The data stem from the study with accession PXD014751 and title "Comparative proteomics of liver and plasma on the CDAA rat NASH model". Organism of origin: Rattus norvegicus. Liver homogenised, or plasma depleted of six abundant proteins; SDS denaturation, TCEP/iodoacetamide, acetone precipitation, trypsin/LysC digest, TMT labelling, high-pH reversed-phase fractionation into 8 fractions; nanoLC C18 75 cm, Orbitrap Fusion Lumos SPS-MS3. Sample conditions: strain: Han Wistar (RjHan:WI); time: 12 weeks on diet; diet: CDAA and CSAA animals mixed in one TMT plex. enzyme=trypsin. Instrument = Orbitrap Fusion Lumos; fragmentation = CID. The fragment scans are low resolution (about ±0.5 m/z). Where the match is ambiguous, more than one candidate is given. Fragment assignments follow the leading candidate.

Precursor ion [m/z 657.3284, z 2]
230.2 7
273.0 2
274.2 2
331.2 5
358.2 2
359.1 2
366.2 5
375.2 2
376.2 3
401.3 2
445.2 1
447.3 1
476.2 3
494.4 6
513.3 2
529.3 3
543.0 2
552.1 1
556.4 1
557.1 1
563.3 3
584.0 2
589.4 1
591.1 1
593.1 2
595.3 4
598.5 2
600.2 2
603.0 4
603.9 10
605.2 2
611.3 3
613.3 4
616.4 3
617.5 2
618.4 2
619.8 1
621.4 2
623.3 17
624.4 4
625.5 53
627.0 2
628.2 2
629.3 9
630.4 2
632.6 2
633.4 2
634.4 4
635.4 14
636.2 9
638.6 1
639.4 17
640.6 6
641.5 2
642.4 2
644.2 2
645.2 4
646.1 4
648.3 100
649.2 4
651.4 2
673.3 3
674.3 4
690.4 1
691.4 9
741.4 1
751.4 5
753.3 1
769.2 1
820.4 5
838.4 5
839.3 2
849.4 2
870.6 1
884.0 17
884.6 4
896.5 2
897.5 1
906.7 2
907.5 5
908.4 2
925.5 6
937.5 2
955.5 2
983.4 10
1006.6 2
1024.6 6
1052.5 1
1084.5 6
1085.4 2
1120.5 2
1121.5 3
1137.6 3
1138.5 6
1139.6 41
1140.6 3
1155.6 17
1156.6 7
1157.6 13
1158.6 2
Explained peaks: y5 = 563.3; y6 +Q = 691.4; y8 +YE = 983.4; b1 +(tmt)-T = 331.2; b2 +Y = 494.4; b3 +E = 623.3; b4 +Q = 751.4; b5 +S = 838.4; b6 +S = 925.5; b7 +V = 1024.6; b8 +D = 1139.6; y6-H2O = 673.3; y6-NH3 = 674.3; b6-H2O = 907.5; b8-H2O = 1121.5; a3 = 595.3; prec-H2O²⁺ = 648.3; b3 isotope = 624.4; b5 isotope = 839.3; b8 isotope = 1140.6
Best hit: (tmt)-TYEQSSVDR, 0.99
Mass error: -3.0 ppm
Backbone bonds with an ion: 8 of 8
Termini: one end was not made by the enzyme